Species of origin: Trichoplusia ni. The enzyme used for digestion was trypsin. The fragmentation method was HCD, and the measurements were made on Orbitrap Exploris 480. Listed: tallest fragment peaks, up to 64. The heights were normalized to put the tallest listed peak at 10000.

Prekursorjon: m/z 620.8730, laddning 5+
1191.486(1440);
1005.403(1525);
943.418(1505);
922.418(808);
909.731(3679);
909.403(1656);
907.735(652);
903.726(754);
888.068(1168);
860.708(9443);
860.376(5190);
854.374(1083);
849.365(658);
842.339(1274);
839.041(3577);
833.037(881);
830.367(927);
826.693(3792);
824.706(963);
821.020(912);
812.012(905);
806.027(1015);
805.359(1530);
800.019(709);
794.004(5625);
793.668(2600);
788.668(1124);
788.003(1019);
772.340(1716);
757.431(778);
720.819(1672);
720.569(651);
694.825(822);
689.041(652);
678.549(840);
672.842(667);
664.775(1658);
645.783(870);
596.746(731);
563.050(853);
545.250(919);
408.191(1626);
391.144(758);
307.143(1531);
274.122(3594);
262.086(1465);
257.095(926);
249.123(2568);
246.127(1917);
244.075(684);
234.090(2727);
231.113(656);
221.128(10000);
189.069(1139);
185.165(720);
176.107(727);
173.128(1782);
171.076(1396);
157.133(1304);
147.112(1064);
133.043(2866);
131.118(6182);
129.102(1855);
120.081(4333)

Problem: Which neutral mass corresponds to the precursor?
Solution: The expression (m/z − 1.00728) × 5 evaluates to 3099.329 Da.

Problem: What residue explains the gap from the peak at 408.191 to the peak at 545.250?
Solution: Taking the difference yields 137.059, in agreement with histidine (H), residue mass 137.059.

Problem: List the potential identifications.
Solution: LC(cam)TFTVTQREFM(ox)NQHWYHC(cam)HTC(cam)K (confidence 0.99)

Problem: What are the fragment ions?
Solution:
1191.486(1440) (y8);
1005.403(1525) (y7);
943.418(1505) (?);
922.418(808) (?);
909.731(3679) (y20³⁺+i);
909.403(1656) (y20³⁺);
907.735(652) (?);
903.726(754) (?);
888.068(1168) (?);
860.708(9443) (y19³⁺+i);
860.376(5190) (y19³⁺);
854.374(1083) (?);
849.365(658) (?);
842.339(1274) (y6);
839.041(3577) (?);
833.037(881) (?);
830.367(927) (?);
826.693(3792) (y18³⁺);
824.706(963) (?);
821.020(912) (?);
812.012(905) (?);
806.027(1015) (?);
805.359(1530) (?);
800.019(709) (?);
794.004(5625) (y17³⁺+i);
793.668(2600) (y17³⁺);
788.668(1124) (?);
788.003(1019) (?);
772.340(1716) (?);
757.431(778) (?);
720.819(1672) (?);
720.569(651) (?);
694.825(822) (?);
689.041(652) (?);
678.549(840) (?);
672.842(667) (?);
664.775(1658) (y9²⁺);
645.783(870) (?);
596.746(731) (?);
563.050(853) (?);
545.250(919) (y4);
408.191(1626) (y3);
391.144(758) (?);
307.143(1531) (y2);
274.122(3594) (b2);
262.086(1465) (?);
257.095(926) (?);
249.123(2568) (?);
246.127(1917) (a2);
244.075(684) (?);
234.090(2727) (?);
231.113(656) (?);
221.128(10000) (?);
189.069(1139) (?);
185.165(720) (?);
176.107(727) (?);
173.128(1782) (?);
171.076(1396) (?);
157.133(1304) (?);
147.112(1064) (y1);
133.043(2866) (imm. C(cam));
131.118(6182) (?);
129.102(1855) (y1-H2O);
120.081(4333) (imm. F)

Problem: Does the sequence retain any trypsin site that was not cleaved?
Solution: Number missed: 1, directly after R9.